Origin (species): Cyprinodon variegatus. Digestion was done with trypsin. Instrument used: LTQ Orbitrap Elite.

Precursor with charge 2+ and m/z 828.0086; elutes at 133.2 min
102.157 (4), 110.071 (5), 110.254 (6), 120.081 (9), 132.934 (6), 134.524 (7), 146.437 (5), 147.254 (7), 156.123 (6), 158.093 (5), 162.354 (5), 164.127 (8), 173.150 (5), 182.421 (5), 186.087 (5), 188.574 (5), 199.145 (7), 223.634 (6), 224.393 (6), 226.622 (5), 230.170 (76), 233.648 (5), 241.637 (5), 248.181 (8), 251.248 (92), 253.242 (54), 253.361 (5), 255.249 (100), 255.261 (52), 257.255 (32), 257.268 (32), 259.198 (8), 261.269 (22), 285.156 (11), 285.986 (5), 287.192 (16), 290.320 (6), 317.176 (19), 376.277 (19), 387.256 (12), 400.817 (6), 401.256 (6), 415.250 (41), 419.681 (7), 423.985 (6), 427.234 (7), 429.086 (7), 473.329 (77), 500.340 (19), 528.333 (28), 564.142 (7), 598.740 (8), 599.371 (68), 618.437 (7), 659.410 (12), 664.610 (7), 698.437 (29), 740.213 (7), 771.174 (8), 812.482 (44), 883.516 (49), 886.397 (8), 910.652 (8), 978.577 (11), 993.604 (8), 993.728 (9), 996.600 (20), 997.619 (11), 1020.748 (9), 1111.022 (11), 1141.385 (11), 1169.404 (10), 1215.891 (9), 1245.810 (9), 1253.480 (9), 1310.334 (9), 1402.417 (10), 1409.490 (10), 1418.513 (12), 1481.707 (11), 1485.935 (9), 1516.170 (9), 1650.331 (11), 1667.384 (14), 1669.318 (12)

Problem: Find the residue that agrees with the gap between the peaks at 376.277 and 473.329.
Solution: The residue mass of proline (P) is 97.053, which matches the gap of 97.052.

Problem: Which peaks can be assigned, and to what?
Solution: y1 376.277 | y2 473.329 | y3 659.410 | b1 287.192 | b2 415.250 | b3 528.333 | b4 599.371 | b5 698.437 | b6 812.482 | b7 883.516 | b8 996.600 | a1 259.198 | a2 387.256 | a3 500.340 | internal AVN 285.156 | tag ion 230.170

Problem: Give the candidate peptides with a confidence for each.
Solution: [TMT6plex]-GQIAVNALWPK[TMT6plex] (99%)